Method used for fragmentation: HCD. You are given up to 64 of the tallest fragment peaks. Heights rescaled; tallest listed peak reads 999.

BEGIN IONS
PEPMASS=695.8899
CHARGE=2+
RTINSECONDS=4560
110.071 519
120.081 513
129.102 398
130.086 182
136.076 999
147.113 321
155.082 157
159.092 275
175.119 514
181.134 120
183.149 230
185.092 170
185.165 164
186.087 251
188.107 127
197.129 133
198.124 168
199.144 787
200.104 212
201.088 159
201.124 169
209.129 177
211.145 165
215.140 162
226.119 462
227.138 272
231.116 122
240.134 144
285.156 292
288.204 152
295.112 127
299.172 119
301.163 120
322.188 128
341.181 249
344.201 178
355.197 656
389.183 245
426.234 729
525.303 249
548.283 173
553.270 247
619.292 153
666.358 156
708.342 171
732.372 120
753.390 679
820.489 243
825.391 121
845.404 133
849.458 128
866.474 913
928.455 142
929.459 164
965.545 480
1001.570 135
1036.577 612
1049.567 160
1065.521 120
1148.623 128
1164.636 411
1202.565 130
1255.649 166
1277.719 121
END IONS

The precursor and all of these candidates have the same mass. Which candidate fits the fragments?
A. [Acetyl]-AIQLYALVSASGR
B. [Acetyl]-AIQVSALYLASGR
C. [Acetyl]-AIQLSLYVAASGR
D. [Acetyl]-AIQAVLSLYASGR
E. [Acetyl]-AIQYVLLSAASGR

D; [Acetyl]-AIQAVLSLYASGR. Ion matches (b and y): 7 for A, 8 for B, 7 for C, 14 for D and 8 for E.

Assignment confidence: 0.99
Peak labels: y1 (175.119) | y5 (553.270) | y6 (666.358) | y7 (753.390) | y8 (866.474) | y9 (965.545) | y10 (1036.577) | y11 (1164.636) | y12 (1277.719) | b2 (227.138) | b3 (355.197) | b4 (426.234) | b5 (525.303) | b9 (1001.570) | y3-H2O (301.163) | b2-H2O (209.129) | b8-H2O (820.489) | a2 (199.144) | internal-QA (200.104) | internal-LS (201.124) | internal-QAV (299.172) | Y immonium (136.076)